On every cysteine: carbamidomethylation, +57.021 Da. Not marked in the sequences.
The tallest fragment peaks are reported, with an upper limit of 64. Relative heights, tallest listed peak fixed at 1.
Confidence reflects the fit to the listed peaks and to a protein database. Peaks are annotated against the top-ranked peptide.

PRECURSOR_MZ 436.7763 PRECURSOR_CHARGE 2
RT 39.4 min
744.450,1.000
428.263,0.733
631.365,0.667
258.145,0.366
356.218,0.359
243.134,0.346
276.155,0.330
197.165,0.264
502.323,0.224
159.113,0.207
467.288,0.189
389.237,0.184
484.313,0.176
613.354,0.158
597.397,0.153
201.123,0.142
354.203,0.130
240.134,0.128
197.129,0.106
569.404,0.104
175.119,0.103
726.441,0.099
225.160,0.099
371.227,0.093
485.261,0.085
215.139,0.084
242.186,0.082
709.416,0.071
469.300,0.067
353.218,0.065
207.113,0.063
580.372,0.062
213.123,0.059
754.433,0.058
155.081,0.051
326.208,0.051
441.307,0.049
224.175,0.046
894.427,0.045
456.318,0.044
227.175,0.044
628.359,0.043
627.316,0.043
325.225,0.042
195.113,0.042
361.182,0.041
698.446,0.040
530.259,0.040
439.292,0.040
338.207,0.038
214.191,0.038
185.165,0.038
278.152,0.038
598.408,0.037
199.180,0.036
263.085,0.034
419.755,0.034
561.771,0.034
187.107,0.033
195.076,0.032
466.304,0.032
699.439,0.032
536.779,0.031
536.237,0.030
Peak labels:
* 276.155 = y2 +EK
* 389.237 = y3 +I
* 502.323 = y4 +L
* 631.365 = y5 +E
* 744.450 = y6 +L
* 242.186 = b2 +KL
* 371.227 = b3 +E
* 484.313 = b4 +L
* 597.397 = b5 +I
* 726.441 = b6 +E
* 258.145 = y2-H2O
* 613.354 = y5-H2O
* 224.175 = b2-H2O
* 225.160 = b2-NH3
* 353.218 = b3-H2O
* 354.203 = b3-NH3
* 466.304 = b4-H2O
* 467.288 = b4-NH3
* 580.372 = b5-NH3
* 709.416 = b6-NH3
* 214.191 = a2
* 456.318 = a4
* 569.404 = a5
* 698.446 = a6
* 428.263 = precursor-NH3^2
* 199.180 = int(LI-CO)
* 215.139 = int(LE-CO)
* 227.175 = int(LI)
* 243.134 = int(LE)
* 338.207 = int(LEL-H2O)
* 356.218 = int(LEL)
* 469.300 = int(LELI)
* 485.261 = int(ELIE)
Candidates: {"KLELIEK": "99%"}
Elemental formula: C40H73N9O12
Theoretical neutral mass: 871.5379 Da
Share of listed intensity explained: 76%
Cleavages seen: 6 of 6
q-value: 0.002
Measured neutral mass: 871.538 Da
Order taken from the database: none

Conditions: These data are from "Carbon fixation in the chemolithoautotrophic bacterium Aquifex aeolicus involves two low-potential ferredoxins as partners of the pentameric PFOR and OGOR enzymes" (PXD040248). organism=Aquifex aeolicus. Experimental condition: strain: VF5; material: cells; medium: SME mineral medium with H2/CO2 and thiosulfate; time: late exponential phase; extract: soluble fraction. The peptides result from digestion with trypsin. Which instrument and fragmentation? Q Exactive and HCD.